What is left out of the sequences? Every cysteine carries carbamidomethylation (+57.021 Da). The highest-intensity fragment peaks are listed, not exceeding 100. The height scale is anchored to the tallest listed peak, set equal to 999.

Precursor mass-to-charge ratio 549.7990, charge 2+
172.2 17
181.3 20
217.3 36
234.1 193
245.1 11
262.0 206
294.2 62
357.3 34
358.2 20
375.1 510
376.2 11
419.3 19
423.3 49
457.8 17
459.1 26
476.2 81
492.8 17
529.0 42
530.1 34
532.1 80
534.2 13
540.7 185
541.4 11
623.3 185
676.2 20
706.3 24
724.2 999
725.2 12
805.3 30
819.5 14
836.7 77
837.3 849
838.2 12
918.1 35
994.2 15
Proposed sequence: NFITAEELR(+6), probability 99%
Modified residues: a heavy SILAC label on R9 | Theoretical neutral mass: 1097.5813 Da | Mass error: +2.0 ppm | Backbone bonds with an ion: 6 of 8 | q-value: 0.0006 | Measured neutral mass: 1097.583 Da | Order not shown by the fragments: N1-F2, A5-E6
Identified fragments:
| m/z | ion |
|---|---|
| 181.3 | y1 |
| 234.1 | a2 |
| 262.0 | b2 |
| 294.2 | y2 |
| 357.3 | b3-H2O |
| 375.1 | b3 |
| 376.2 | b3 isotope |
| 423.3 | y3 |
| 459.1 | b4-NH3 |
| 476.2 | b4 |
| 529.0 | b5-H2O |
| 540.7 | prec-H2O++ |
| 623.3 | y5 |
| 676.2 | b6 |
| 706.3 | y6-H2O |
| 724.2 | y6 |
| 725.2 | y6 isotope |
| 805.3 | b7 |
| 837.3 | y7 |
| 838.2 | y7 isotope |
| 918.1 | b8 |

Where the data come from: The sample under study is from Mus musculus. Sample details: strain: TtT/GF; material: cultured cells; silac mix: vehicle (light) and SB431542 TGFβ receptor I inhibitor (heavy); fraction: fraction 4. Cleaved with trypsin. The instrument was LTQ Orbitrap. MS2 resolution: low (0.5 m/z tolerance).